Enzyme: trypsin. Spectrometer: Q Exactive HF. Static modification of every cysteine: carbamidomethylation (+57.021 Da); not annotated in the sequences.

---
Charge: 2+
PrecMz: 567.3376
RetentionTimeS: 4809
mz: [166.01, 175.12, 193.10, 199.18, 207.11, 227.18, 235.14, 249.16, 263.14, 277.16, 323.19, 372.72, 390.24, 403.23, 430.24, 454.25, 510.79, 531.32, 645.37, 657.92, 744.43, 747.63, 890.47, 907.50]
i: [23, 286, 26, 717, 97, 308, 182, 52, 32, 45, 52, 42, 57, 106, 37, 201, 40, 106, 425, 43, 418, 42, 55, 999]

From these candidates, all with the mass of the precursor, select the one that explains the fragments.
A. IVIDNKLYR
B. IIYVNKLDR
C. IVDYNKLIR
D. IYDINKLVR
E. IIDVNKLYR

B, peptide IIYVNKLDR. Matched b and y ions: 2 for A, 12 for B, 2 for C, 3 for D and 5 for E.

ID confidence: 99%
Peak identities: {"175.12": "y1", "199.18": "a2", "227.18": "b2", "235.14": "int. YV-CO", "249.16": "int. IY-CO", "263.14": "int. YV", "277.16": "int. IY", "323.19": "y5 2+", "372.72": "y6 2+", "390.24": "b3", "403.23": "y3", "454.25": "y7 2+", "510.79": "y8 2+", "531.32": "y4", "645.37": "y5", "744.43": "y6", "890.47": "y7-NH3", "907.50": "y7"}